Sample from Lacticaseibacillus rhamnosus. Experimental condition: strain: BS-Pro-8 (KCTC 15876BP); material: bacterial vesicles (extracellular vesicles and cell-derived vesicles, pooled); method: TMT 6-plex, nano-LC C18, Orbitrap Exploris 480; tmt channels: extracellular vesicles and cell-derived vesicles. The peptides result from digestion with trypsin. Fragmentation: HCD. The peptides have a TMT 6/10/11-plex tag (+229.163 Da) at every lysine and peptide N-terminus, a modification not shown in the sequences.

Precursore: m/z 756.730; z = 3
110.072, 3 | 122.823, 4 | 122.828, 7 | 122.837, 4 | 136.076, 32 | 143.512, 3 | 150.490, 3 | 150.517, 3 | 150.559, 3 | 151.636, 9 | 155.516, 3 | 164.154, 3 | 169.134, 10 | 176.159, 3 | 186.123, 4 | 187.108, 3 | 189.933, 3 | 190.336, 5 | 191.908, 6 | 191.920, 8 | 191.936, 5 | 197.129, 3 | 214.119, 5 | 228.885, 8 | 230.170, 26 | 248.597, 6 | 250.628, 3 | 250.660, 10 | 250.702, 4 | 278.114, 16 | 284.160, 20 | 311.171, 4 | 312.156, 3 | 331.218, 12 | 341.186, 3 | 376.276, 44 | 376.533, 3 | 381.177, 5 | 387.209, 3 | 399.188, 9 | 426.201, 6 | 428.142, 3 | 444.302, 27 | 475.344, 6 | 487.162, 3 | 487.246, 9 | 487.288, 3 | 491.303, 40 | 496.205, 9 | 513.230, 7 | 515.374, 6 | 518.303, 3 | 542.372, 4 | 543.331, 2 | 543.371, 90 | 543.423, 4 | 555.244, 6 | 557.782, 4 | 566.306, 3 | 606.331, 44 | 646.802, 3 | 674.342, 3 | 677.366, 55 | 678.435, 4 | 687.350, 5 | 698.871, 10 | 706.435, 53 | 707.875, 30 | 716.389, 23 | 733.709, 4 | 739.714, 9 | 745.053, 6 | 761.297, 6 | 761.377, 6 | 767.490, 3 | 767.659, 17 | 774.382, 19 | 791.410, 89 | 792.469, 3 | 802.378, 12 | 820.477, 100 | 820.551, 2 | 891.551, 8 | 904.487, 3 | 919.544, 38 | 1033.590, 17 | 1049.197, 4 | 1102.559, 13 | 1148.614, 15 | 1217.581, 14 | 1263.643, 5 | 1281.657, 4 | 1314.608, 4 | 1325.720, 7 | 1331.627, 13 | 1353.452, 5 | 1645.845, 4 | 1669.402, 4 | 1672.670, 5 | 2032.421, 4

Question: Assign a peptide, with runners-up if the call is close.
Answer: TIVYNVNDDTLNADDK
Chance of being right: 0.99
Not ruled out: none close

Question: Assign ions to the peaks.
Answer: 136.08 is Y immonium; 186.12 is internal NV-CO; 214.12 is internal NV; 230.17 is whole tag; 278.11 is internal YN; 331.22 is b1; 376.28 is y1; 444.30 is b2; 491.30 is y2; 515.37 is a3; 543.37 is b3; 606.33 is y3; 677.37 is y4; 678.44 is a4; 706.44 is b4; 774.38 is y5-NH3; 791.41 is y5; 820.48 is b5; 891.55 is a6; 904.49 is y6; 919.54 is b6; 1033.59 is b7; 1102.56 is y8-H2O; 1148.61 is b8; 1217.58 is y9-H2O; 1263.64 is b9; 1331.63 is y10-H2O

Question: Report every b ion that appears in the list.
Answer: b1, b2, b3, b4, b5, b6, b7, b8 and b9.

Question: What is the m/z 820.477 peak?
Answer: m/z: 820.477 | Ion: b5 | Description: the first 5 residues (TIVYN), charge 1+